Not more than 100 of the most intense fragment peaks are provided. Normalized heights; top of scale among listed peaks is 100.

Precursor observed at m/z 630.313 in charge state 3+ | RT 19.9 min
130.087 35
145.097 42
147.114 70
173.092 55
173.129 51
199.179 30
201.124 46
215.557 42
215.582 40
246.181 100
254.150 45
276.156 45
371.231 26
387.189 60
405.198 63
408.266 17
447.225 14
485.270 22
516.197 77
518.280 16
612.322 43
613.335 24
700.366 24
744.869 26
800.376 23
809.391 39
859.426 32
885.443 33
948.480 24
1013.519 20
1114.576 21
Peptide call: ATVEDSTATKGQHTTDVK [0.99]
Matched intensity: 52%; Cleavages seen: 9 of 17; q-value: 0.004; From protein: Uncharacterized protein (PF3D7_1036900, A0A143ZYL5); Protein positions: 719-736; Species: Plasmodium falciparum; Precursor neutral mass: 1887.917 Da; Residues the ladder does not order: A1-T2, D5-A8, G11-Q12, H13-D16
Assignments: 147.114 y1 | 246.181 y2 | 700.366 y6 | 885.443 y8 | 1013.519 y9 | 1114.576 y10 | 744.869 y14 2+ | 809.391 y15 2+ | 173.092 b2 | 130.087 y1-NH3 | 800.376 y15-H2O 2+ | 254.150 b3-H2O | 145.097 a2 | 173.129 int. TV-CO | 201.124 int. TV

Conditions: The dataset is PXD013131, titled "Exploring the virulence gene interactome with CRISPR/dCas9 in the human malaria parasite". Sample from Plasmodium falciparum 3D7. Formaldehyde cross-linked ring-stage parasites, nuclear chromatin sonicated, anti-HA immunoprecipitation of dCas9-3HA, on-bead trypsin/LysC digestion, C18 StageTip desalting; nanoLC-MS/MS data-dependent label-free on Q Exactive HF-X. Digested with trypsin. The instrument in this experiment was Q Exactive HF-X; ions were fragmented by HCD.